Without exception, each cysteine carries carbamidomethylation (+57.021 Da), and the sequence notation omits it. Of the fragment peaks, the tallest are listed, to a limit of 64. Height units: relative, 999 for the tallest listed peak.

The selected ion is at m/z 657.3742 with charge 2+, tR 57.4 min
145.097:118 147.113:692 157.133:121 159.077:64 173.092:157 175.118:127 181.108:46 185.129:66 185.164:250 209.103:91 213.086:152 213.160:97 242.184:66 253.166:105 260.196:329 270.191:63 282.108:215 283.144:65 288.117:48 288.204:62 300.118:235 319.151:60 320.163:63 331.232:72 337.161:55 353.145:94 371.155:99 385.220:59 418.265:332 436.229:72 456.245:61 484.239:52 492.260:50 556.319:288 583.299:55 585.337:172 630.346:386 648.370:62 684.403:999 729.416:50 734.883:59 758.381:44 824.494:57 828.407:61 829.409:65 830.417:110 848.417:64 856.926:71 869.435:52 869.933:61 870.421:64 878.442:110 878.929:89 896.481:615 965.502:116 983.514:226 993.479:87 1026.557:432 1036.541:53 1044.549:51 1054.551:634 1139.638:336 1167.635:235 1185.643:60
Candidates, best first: {"LRDSLVPDSALK": "99%"}
Theoretical neutral mass: 1312.7351 Da | Precursor mass error: -0.9 ppm | Matched intensity: 75% | Protein: Fused malic enzyme oxidoreductase phosphotransacetylase (maeB1, Q1LIV8) | Residues: 781-792 | Observed mass: 1312.734 Da
Explained peaks: {"b6": 684.403, "y1": 147.113, "b10": 1054.551, "b8": 896.481, "a10": 1026.557, "y6": 630.346, "a11": 1139.638, "y4": 418.265, "y2": 260.196, "LV-CO internal": 185.164, "PDS internal": 300.118, "b11": 1167.635, "b9": 983.514, "PDS-H2O internal": 282.108, "b5": 585.337, "PD internal": 213.086, "AL-CO internal": 157.133, "b9-H2O": 965.502, "b2-NH3": 253.166, "PDSA internal": 371.155, "LV internal": 213.160, "y3": 331.232, "AL internal": 185.129, "y2-H2O": 242.184, "SA internal": 159.077, "b2": 270.191, "p-H2O(2+)": 648.370, "b3": 385.220, "y8-H2O": 824.494, "b10-H2O": 1036.541, "PDSAL internal": 484.239, "y10": 1044.549, "b9(2+)": 492.260, "y7": 729.416}

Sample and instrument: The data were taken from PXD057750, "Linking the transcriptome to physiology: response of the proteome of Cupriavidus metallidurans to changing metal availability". Source species: Cupriavidus metallidurans CH34. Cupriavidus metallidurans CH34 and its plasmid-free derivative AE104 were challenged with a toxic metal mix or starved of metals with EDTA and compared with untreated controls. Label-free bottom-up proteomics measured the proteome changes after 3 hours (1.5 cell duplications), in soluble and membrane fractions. The enzyme used for digestion was trypsin. The measurements used Orbitrap Exploris 480 as the mass spectrometer and HCD for fragmentation.